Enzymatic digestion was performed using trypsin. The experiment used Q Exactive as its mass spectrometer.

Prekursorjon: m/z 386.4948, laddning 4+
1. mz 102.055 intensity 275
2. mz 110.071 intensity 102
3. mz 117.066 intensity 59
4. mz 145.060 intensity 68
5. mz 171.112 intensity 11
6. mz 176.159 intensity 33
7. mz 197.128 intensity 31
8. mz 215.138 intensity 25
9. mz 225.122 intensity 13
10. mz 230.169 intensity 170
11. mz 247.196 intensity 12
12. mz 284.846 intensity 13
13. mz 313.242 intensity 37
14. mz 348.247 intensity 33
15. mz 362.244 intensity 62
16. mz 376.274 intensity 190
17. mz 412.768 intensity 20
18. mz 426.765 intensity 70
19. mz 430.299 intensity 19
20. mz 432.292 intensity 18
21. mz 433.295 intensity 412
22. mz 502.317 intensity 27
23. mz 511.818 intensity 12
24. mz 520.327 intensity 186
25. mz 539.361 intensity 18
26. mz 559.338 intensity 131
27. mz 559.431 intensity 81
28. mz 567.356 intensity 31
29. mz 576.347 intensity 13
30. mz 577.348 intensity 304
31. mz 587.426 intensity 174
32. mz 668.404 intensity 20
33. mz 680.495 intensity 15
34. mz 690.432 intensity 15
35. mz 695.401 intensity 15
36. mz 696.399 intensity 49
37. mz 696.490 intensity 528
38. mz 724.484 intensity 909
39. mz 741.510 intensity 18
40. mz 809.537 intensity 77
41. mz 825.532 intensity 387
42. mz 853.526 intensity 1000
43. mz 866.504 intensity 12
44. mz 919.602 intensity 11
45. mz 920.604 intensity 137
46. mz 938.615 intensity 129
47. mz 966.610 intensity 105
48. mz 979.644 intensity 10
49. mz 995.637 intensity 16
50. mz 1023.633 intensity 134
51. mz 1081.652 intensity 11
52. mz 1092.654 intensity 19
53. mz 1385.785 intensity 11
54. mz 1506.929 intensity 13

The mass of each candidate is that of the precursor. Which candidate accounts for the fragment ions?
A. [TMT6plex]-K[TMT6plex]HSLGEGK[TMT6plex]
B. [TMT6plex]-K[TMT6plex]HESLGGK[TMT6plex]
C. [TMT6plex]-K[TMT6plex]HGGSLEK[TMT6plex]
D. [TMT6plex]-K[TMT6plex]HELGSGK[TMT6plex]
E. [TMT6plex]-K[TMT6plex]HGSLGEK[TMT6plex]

Answer: D
b and y ions that find a matching peak: 4 for A, 6 for B, 3 for C, 10 for D and 3 for E.

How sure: 99%
Annotated peaks: 102.055 is immonium E, 110.071 is immonium H, 117.066 is int GS-CO, 145.060 is int GS, 171.112 is int LG, 230.169 is intact tag, 376.274 is y_1, 433.295 is y_2, 502.317 is y_3-H2O, 520.327 is y_3, 559.338 is y_4-H2O, 559.431 is a_1, 577.348 is y_4, 587.426 is b_1, 690.432 is y_5, 696.490 is a_2, 724.484 is b_2, 825.532 is a_3, 853.526 is b_3, 938.615 is a_4, 966.610 is b_4, 995.637 is a_5, 1023.633 is b_5, 1092.654 is b_6-H2O